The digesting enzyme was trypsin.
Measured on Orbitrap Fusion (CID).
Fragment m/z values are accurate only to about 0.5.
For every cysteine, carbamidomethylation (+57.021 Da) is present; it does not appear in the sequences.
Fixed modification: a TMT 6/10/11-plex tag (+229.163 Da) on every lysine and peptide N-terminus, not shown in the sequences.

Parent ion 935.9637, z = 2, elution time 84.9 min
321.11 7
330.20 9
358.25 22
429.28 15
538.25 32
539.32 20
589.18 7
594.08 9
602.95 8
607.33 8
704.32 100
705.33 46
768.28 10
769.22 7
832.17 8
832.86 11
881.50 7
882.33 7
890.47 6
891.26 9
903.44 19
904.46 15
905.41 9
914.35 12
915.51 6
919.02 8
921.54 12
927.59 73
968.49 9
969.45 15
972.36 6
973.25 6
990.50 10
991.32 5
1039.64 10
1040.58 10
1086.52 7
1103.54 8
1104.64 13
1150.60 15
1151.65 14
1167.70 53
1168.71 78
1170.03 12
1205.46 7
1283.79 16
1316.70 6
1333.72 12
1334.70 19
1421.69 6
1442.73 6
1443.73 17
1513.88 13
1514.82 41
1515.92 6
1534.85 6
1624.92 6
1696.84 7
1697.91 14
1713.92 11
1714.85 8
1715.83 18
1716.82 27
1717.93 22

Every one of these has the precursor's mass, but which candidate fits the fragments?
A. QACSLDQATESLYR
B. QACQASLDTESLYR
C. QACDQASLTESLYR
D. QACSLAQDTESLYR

QACDQASLTESLYR, labeled C. The b and y ions that match come to 11 for A, 10 for B, 18 for C and 10 for D.

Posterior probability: 0.99
Annotation: 538.25 is y4, 768.28 is y6, 881.50 is y7, 968.49 is y8, 1039.64 is y9, 1167.70 is y10, 1442.73 is y12, 1513.88 is y13, 358.25 is b1, 429.28 is b2, 589.18 is b3, 704.32 is b4, 903.44 is b6, 990.50 is b7, 1103.54 is b8, 1333.72 is b10, 1696.84 is b13, 321.11 is y2-NH3, 1150.60 is y10-NH3, 972.36 is b7-H2O, 1086.52 is b8-NH3, 1316.70 is b10-NH3, 330.20 is a1, 705.33 is b4 M+1, 991.32 is b7 M+1